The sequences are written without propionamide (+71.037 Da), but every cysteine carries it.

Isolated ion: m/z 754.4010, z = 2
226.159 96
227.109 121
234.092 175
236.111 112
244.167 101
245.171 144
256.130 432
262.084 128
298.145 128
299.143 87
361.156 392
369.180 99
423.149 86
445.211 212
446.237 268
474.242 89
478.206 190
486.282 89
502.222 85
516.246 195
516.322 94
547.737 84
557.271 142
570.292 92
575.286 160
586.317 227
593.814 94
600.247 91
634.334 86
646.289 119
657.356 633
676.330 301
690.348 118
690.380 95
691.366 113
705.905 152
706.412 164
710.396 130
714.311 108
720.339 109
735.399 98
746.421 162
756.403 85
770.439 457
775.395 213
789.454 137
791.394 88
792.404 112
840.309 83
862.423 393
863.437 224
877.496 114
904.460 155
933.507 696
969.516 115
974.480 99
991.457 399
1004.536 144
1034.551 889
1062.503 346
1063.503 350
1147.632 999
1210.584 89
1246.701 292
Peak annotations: 234.092 a2, 244.167 y2, 262.084 b2, 361.156 b3, 474.242 b4, 557.271 b5-H2O, 575.286 b5, 586.317 y5, 657.356 y6, 720.339 b6-H2O, 770.439 y7, 904.460 b8-H2O, 933.507 y8, 1034.551 y9, 1147.632 y10, 1246.701 y11
Best hit: SCVITYLAQVDPK
Probability: 99%
Mods: only the fixed ones | Monoisotopic mass: 1506.7752 Da | Precursor mass error: +8.1 ppm | Matched intensity: 43% | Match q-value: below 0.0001 | Protein: START domain-containing protein 10 (STARD10, Q9Y365) | Observed mass: 1506.787 Da | Order not fixed by the main ion series: S1-C2, Q9-D11, P12-K13

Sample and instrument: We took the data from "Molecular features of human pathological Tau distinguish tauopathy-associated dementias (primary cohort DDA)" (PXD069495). Sample: Homo sapiens. Recorded for this sample: material: cerebral cortex; clinical group: chronic traumatic encephalopathy; extract: sarkosyl-insoluble fraction. Enzyme used for proteolysis: trypsin. Tandem mass spectra were obtained on timsTOF Pro.